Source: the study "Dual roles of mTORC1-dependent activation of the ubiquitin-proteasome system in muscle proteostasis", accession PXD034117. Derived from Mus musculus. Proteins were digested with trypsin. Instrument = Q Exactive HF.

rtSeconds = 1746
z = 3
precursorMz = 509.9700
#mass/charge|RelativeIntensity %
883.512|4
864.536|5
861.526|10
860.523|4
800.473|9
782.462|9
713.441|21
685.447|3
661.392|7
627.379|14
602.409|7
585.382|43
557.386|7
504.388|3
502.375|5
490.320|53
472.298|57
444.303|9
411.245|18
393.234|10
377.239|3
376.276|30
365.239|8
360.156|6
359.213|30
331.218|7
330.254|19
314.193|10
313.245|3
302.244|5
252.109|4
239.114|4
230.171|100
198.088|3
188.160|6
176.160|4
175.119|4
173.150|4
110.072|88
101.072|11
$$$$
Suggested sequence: [TMT6plex]-ELLQSTHNK[TMT6plex], probability 99%
Modifications: a TMT 6/10/11-plex tag on the N-terminus and a TMT 6/10/11-plex tag on K9
Molecular formula: C61[13C]8H116N16[15N]2O20
Calculated mass: 1526.8822 Da
Explained intensity: 79%
Backbone bonds with an ion: 8 of 8
Protein match: Small ribosomal subunit protein mS29 (Dap3, Q9ER88)
Location: 160-168
Taxon: Mus musculus
Neutral mass: 1526.888 Da
Residues whose order the peaks leave open: none
Peak identities:
ion	m/z
imm(Q)	101.072
imm(H)	110.072
tag ion	230.171
int. TH	239.114
int. HN	252.109
y3(2+)	314.193
a1	331.218
b1	359.213
y1	376.276
a2	444.303
b2	472.298
y2	490.320
a3	557.386
b3	585.382
y3	627.379
a4	685.447
b4	713.441
b5-H2O	782.462
b5	800.473
b6-H2O	883.512